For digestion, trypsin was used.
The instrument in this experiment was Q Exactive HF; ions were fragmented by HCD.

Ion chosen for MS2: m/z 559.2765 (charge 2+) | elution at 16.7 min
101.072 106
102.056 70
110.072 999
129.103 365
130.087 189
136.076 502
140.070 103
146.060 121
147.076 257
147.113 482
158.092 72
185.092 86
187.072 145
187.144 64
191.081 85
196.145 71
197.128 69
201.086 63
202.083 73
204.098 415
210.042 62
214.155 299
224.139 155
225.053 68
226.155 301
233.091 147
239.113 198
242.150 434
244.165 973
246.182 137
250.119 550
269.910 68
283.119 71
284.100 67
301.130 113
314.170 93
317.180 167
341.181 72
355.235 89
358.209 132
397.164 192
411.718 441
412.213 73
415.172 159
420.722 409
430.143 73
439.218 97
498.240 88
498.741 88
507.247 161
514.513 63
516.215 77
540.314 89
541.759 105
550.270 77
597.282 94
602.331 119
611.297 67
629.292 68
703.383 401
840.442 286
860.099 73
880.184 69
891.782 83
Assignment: NYHTLMNPK [very high]
PTMs: none; Molecular formula: C49H76N14O14S; Precursor mass error: -0.1 ppm; Explained intensity: 60%; Cleavages seen: 6 of 8; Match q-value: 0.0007; Neutral mass: 1116.538 Da
Annotated peaks: {"110.072": "immonium H", "129.103": "y1-H2O", "130.087": "y1-NH3", "136.076": "immonium Y", "147.113": "y1", "226.155": "y2-H2O", "239.113": "int. HT", "244.165": "y2", "250.119": "a2", "301.130": "int. YH", "341.181": "y3-NH3", "358.209": "y3", "397.164": "b3-H2O", "411.718": "y7-H2O++", "412.213": "y7-NH3++", "415.172": "b3", "420.722": "y7++", "516.215": "b4", "550.270": "p-H2O++", "602.331": "y5", "611.297": "b5-H2O", "703.383": "y6", "840.442": "y7"}